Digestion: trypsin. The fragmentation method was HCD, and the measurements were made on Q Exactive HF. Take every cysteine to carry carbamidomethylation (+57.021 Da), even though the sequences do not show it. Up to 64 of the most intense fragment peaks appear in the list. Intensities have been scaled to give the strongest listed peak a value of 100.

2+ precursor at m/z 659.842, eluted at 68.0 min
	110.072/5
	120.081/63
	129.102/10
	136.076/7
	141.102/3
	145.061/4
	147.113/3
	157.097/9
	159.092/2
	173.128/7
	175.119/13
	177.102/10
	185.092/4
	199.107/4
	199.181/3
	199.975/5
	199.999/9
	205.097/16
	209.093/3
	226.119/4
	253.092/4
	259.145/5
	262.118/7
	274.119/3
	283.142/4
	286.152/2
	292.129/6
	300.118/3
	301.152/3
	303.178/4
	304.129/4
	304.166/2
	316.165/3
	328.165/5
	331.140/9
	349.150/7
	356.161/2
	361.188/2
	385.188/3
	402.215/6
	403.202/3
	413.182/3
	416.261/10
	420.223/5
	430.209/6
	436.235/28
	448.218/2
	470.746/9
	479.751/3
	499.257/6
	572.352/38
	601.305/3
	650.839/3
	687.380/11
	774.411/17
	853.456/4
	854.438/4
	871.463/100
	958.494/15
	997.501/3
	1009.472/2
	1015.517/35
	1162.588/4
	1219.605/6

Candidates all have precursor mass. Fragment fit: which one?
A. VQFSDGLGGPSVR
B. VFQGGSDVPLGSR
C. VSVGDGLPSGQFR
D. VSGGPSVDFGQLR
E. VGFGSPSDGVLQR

Chosen: E (VGFGSPSDGVLQR). b and y ions matched: 2 for A, 2 for B, 3 for C, 4 for D and 17 for E.

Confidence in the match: 0.99
Peak annotations: 871.463: y8, 120.081: imm. F, 572.352: y5, 1015.517: y10, 436.235: y8++, 774.411: y7, 205.097: internal-GF, 958.494: y9, 175.119: y1, 687.380: y6, 416.261: y3, 177.102: internal-GF-CO, 129.102: a2, 470.746: y9-H2O++, 157.097: b2, 262.118: internal-GFG, 349.150: internal-GFGS, 430.209: b5-H2O, 1219.605: y12, 292.129: internal-FGS, 499.257: y10-H2O++, 420.223: a5, 854.438: y8-NH3, 1162.588: y11, 853.456: y8-H2O, 185.092: internal-SP, 303.178: y2, 145.061: internal-GS, 601.305: y12-H2O++, 650.839: precursor-H2O++, 274.119: internal-FGS-H2O, 997.501: y10-H2O, 300.118: internal-PSD, 479.751: y9++, 304.166: b3, 286.152: b3-H2O, 361.188: b4, 448.218: b5